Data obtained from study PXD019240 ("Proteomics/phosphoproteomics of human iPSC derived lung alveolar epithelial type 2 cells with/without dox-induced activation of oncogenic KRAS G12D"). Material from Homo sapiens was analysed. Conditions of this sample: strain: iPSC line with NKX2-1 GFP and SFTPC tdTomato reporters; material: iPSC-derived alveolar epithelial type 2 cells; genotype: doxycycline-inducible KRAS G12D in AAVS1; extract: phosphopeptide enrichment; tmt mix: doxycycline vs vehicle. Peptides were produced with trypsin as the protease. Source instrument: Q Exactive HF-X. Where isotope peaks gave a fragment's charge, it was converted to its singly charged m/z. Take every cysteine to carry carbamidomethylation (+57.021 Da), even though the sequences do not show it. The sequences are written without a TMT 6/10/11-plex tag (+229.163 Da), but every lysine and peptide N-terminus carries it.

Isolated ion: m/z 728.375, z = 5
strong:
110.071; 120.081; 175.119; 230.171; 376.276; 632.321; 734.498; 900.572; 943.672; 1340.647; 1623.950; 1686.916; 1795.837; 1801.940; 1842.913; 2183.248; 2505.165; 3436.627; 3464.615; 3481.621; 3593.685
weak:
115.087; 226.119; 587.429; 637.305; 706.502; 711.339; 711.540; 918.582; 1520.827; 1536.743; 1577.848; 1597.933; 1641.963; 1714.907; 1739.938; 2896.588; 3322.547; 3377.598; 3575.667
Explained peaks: y1 376.276 | y4 943.672 | y11 1739.938 | b1 587.429 | b2 734.498 | b4 918.582 | y11-H3PO4 1641.963 | b4-H2O 900.572 | b10-NH3 1520.827 | b11-NH3 1577.848 | b12-NH3 1714.907 | a2 706.502 | imm(H) 110.071 | imm(F) 120.081 | cleaved tag 230.171
Candidate: KFPSPPHSSNGHS[+79.9663]PQDTSTS[+79.9663]PIKK
How sure: 0.55
Alternative assignments: KFPSPPHSSNGHS[+79.9663]PQDT[+79.9663]STSPIKK [0.05]; KFPSPPHS[+79.9663]SNGHSPQDTSTS[+79.9663]PIKK [0.05]; KFPSPPHSSNGHS[+79.9663]PQDTS[+79.9663]TSPIKK [0.05]; something else [0.30]
These differ only in where the modification sits.